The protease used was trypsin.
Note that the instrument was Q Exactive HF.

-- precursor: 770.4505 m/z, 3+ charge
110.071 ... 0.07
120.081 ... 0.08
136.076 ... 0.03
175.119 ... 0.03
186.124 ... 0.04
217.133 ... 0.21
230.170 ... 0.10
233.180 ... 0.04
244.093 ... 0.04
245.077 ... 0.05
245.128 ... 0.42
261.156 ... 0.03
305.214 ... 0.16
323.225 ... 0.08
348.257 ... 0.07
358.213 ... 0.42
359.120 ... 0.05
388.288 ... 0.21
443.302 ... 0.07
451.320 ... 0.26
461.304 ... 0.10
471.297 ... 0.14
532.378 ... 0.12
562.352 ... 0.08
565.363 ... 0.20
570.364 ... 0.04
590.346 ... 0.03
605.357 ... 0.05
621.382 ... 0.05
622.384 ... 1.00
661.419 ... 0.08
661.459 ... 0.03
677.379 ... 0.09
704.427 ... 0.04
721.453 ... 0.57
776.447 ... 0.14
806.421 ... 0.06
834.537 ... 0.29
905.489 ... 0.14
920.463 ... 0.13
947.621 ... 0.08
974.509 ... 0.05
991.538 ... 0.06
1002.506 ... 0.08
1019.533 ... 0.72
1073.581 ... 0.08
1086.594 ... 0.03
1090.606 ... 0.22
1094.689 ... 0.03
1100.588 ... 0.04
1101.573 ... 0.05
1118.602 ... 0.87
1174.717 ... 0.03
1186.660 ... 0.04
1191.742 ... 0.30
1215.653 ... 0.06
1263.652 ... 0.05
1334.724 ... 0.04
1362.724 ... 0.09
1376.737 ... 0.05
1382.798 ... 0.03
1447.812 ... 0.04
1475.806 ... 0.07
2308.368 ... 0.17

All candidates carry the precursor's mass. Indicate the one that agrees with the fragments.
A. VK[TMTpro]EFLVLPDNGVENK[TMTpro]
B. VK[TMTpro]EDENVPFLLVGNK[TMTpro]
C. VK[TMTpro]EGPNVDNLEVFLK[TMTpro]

The answer is B, VK[TMTpro]EDENVPFLLVGNK[TMTpro].

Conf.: secure
Explained peaks: 451.320 y1+, 565.363 y2+, 622.384 y3+, 721.453 y4+, 834.537 y5+, 947.621 y6+, 1094.689 y7+, 1191.742 y8+, 532.378 b2+, 661.419 b3+, 776.447 b4+, 905.489 b5+, 1019.533 b6+, 1118.602 b7+, 1215.653 b8+, 1362.724 b9+, 1475.806 b10+, 605.357 y3-NH3+, 704.427 y4-NH3+, 1174.717 y8-NH3+, 1002.506 b6-NH3+, 1100.588 b7-H2O+, 1101.573 b7-NH3+, 991.538 a6+, 1090.606 a7+, 1334.724 a9+, 1447.812 a10+, 217.133 int(PF-CO), 244.093 int(EN), 245.077 int(ED), 245.128 int(PF), 358.213 int(PFL), 359.120 int(DEN), 471.297 int(PFLL), 562.352 int(K[TMTpro]E), 570.364 int(PFLLV), 677.379 int(K[TMTpro]ED), 806.421 int(K[TMTpro]EDE), 120.081 imm. F, 305.214 cleaved tag